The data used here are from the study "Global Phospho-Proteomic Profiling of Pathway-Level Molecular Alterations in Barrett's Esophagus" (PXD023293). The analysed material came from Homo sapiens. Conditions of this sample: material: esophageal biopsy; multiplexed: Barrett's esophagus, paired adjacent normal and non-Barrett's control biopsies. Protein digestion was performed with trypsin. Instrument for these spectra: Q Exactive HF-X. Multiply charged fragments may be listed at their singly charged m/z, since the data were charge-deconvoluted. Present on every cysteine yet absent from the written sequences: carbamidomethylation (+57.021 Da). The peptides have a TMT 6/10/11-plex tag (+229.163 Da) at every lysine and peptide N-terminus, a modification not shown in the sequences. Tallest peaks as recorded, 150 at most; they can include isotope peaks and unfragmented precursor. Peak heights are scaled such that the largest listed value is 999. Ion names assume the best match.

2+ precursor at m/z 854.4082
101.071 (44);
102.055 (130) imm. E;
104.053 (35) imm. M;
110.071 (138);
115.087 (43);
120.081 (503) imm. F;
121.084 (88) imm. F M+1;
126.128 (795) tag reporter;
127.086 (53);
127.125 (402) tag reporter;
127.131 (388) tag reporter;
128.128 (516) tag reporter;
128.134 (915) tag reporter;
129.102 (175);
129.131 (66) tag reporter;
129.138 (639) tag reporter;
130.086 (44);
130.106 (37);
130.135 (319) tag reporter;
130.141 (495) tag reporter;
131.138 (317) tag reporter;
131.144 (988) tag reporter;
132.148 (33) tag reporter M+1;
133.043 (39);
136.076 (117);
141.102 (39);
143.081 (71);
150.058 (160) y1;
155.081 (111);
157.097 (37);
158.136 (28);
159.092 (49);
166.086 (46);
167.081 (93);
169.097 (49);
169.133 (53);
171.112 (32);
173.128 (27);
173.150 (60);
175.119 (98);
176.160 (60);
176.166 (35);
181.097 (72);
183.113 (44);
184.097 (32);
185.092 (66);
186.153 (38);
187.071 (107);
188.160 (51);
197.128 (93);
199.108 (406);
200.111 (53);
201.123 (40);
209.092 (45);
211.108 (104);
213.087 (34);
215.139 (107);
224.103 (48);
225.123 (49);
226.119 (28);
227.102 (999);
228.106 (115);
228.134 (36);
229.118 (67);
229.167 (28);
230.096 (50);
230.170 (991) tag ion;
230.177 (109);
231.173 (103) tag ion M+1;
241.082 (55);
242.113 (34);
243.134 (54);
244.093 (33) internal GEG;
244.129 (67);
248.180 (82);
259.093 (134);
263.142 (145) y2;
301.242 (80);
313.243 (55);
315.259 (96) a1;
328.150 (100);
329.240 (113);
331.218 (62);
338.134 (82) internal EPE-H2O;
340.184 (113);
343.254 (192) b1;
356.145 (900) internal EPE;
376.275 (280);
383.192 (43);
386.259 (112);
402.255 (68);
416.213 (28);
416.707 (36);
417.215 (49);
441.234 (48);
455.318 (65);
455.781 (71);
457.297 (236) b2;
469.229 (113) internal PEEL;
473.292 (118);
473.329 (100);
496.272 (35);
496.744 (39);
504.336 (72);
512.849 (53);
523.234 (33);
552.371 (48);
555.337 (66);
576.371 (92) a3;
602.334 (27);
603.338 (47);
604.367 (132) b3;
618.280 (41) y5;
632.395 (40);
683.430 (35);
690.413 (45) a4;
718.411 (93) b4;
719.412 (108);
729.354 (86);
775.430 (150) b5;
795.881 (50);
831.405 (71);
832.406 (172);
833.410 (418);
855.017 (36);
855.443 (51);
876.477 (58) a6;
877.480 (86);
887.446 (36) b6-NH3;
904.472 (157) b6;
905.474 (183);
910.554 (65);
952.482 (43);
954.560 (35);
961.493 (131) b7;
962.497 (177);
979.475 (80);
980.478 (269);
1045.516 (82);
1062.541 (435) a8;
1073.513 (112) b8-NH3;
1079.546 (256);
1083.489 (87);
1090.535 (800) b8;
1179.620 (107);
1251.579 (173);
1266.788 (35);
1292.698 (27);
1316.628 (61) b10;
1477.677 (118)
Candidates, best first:
* LNFNGEGEPEELM	confident
PTMs: only the fixed ones | Molecular formula: C71[13C]4H115N16[15N]O26S | Monoisotopic mass: 1706.8024 Da | Explained intensity: 55% | Backbone bonds with an ion: 11 of 12 | Taxon: Homo sapiens | Order not shown by the fragments: P9-E10